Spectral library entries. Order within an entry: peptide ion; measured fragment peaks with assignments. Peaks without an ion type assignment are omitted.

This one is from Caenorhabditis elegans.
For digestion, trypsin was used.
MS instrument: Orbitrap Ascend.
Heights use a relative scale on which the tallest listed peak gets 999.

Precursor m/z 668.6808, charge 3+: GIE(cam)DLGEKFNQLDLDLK
> Mz=120.08 | ab=725 | ann=Imm-F
> Mz=129.10 | ab=341 | ann=y1-18
> Mz=130.09 | ab=136 | ann=y1-17
> Mz=143.12 | ab=971 | ann=a2
> Mz=147.11 | ab=362 | ann=y1
> Mz=171.11 | ab=144 | ann=b2
> Mz=260.20 | ab=706 | ann=y2
> Mz=357.18 | ab=282 | ann=b3
> Mz=375.22 | ab=181 | ann=y3
> Mz=472.21 | ab=131 | ann=b4
> Mz=488.31 | ab=137 | ann=y4
> Mz=553.30 | ab=135 | ann=y9(2+)
> Mz=603.34 | ab=210 | ann=y5
> Mz=710.38 | ab=616 | ann=y12(2+)
> Mz=716.42 | ab=260 | ann=y6
> Mz=766.92 | ab=239 | ann=y13(2+)
> Mz=767.42 | ab=396 | ann=y13(2+) M+1
> Mz=824.43 | ab=999 | ann=y14(2+)
> Mz=908.46 | ab=132 | ann=y15-18(2+)
> Mz=917.46 | ab=890 | ann=y15(2+)
> Mz=958.52 | ab=224 | ann=y8
> Mz=1105.58 | ab=252 | ann=y9
> Mz=1160.56 | ab=173 | ann=b10
Match probability: 85%